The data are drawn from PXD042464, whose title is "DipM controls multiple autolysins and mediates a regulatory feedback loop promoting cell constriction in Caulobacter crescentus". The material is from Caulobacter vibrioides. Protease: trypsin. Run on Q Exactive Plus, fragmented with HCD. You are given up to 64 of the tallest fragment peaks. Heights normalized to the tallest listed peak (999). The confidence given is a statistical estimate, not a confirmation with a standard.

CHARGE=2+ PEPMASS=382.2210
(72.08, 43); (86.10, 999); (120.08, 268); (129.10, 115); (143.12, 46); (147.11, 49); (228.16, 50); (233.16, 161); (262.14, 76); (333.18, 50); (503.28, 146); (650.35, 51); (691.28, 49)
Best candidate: IFGLADK
Estimated probability: 99%
Other possibilities: none found
Modifications: none
Chemical formula: C36H58N8O10
Precursor error: -0.2 ppm
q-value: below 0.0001
Protein: Dihydroorotase (CCNA_00392, A0A0H3C5S1)
Measured neutral mass: 762.427 Da
Interpreted peaks:
L/I immonium	86.10
F immonium	120.08
y1-H2O	129.10
y1	147.11
a2	233.16
y2	262.14
y3	333.18
y5	503.28
y6	650.35